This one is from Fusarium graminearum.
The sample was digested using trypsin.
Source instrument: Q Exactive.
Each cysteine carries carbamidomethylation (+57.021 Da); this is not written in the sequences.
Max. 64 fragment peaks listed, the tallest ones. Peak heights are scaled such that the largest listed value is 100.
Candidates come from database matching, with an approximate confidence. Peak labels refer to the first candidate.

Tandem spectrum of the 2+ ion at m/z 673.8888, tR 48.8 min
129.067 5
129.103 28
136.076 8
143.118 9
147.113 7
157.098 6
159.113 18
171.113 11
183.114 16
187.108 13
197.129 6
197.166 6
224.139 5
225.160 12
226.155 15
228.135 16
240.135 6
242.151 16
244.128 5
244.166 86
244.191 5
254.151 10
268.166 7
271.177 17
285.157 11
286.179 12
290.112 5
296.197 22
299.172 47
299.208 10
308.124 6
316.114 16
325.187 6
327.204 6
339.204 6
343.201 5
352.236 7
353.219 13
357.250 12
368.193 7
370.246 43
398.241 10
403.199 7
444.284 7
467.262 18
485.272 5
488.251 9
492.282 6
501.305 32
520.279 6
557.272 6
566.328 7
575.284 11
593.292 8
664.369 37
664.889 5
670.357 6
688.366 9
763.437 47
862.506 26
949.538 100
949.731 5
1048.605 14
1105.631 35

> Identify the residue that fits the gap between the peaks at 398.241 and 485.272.
The peaks are 87.031 apart, matching serine (S) with residue mass 87.032.

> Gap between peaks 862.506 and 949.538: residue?
The match is serine (S): gap 87.032, residue mass 87.032.

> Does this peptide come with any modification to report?
None to report.

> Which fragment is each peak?
129.07 [b2] | 129.10 [y1-H2O] | 136.08 [Imm-Y] | 143.12 [internal GL-CO] | 147.11 [y1] | 157.10 [internal GV] | 159.11 [internal VS-CO] | 171.11 [internal GL] | 187.11 [internal VS] | 224.14 [b3-H2O] | 226.16 [y2-H2O] | 228.14 [internal GLG] | 242.15 [b3] | 244.13 [internal GVS] | 244.17 [y2] | 268.17 [internal VSV-H2O] | 271.18 [a4] | 286.18 [internal VSV] | 290.11 [internal YGS-H2O] | 299.17 [b4] | 308.12 [internal YGS] | 327.20 [internal GLGV] | 343.20 [internal GVSV] | 357.25 [y3] | 370.25 [a5] | 398.24 [b5] | 444.28 [y4] | 467.26 [b6-H2O] | 485.27 [b6] | 501.31 [y5] | 566.33 [b7-H2O] | 664.37 [y6] | 664.89 [prec-H2O(2+)] | 763.44 [y7] | 862.51 [y8] | 949.54 [y9] | 1048.61 [y10] | 1105.63 [y11]

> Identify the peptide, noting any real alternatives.
AGLGVSVVYGSLPK
ID confidence: very high